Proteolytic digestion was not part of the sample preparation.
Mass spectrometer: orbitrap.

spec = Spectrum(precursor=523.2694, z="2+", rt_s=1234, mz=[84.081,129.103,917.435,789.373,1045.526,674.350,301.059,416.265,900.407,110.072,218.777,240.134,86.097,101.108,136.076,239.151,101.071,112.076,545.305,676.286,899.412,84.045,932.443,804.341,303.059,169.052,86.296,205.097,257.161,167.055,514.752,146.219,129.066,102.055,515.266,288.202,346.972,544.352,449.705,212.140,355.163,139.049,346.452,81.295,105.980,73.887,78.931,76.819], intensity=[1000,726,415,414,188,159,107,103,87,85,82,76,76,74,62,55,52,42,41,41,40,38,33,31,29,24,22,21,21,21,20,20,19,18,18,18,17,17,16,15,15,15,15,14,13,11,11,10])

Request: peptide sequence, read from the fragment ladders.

Precursor at m/z 523.2694 and 2+, hence neutral mass 1044.524 Da.

We read the y series from the C-terminus, starting from water plus a proton (19.018):
y2 288.202: +269.184 = perhaps L/I + R (order unknown)
y3 416.265: +128.063 = Q
y4 545.305: +129.040 = E
y5 674.350: +129.045 = E
y6 789.373: +115.023 = D
y7 917.435: +128.062 = Q
Last y ion to whole peptide (MH+): 128.10 = K

Sequence with mass gaps: KQDEEQ<269.184>.

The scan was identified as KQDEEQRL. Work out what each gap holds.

- RL: calculated 269.185, observed 269.184
The whole peptide comes to 1044.520 Da, against 1044.524 measured.

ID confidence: 99%
Peak assignments: 84.045: imm E-H2O | 84.081: imm K-NH3 | 86.097: imm L/I | 101.071: imm Q | 101.108: a1 | 102.055: imm E | 239.151: b2-H2O | 240.134: b2-NH3 | 257.161: b2 | 288.202: y2 | 355.163: b3-NH3 | 416.265: y3 | 514.752: precursor-NH3²⁺ | 545.305: y4 | 674.350: y5 | 789.373: y6 | 899.412: y7-H2O | 900.407: y7-NH3 | 917.435: y7 | 1045.526: precursor